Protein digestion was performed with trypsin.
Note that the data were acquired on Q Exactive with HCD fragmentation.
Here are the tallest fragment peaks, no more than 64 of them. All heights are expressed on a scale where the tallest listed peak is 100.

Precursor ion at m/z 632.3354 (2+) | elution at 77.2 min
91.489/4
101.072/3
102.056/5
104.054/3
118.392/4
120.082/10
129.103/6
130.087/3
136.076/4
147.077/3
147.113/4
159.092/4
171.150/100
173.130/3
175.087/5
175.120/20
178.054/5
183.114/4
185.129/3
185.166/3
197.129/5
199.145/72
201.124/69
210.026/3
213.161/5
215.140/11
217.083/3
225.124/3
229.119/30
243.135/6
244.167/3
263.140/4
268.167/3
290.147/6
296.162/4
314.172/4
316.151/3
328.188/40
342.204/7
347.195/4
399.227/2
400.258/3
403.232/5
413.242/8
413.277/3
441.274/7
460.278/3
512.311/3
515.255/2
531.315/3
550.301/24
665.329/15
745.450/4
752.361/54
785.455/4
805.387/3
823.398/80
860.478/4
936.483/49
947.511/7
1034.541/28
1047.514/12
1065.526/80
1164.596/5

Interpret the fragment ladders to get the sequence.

Converting the precursor at m/z 632.3354 (2+) to neutral mass gives 1262.656 Da.

Take water plus a proton (19.018) as the start and read the y series from the C-terminus:
y1 175.120: +156.102 = R
y2 290.147: +115.027 = D
y3 403.232: +113.085 = L/I
y4 550.301: +147.069 = F
y5 665.329: +115.028 = D
y6 752.361: +87.032 = S
y7 823.398: +71.037 = A
y8 936.483: +113.085 = L/I
y9 1065.526: +129.043 = E
y10 1164.596: +99.070 = V
From: last y ion; to: whole peptide (MH+); difference: 99.07 = V

The b ladder begins at 1.007 (a proton) and is read from the N-terminus:
b2 199.145: +198.138 = a gap consistent with V + V
b3 328.188: +129.043 = E
b4 441.274: +113.086 = L/I
b5 512.311: +71.037 = A

For the matched peptide, VVELASDFLDR, the calculated mass is 1262.651 Da. These steps cannot tell L from I.

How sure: very high, 99%
Fragment matches:
102.06  immonium E
120.08  immonium F
171.15  a2
175.12  y1
185.13  LA internal
199.15  b2
201.12  VE-28 internal
215.14  EL-28 internal
225.12  EL-18 internal
229.12  VE internal
243.14  EL internal
290.15  y2
296.16  ELA-18 internal
314.17  ELA internal
328.19  b3
342.20  VEL internal
403.23  y3
413.24  VELA internal
413.28  a4
441.27  b4
512.31  b5
550.30  y4
665.33  y5
752.36  y6
805.39  y7-18
823.40  y7
936.48  y8
1047.51  y9-18
1065.53  y9
1164.60  y10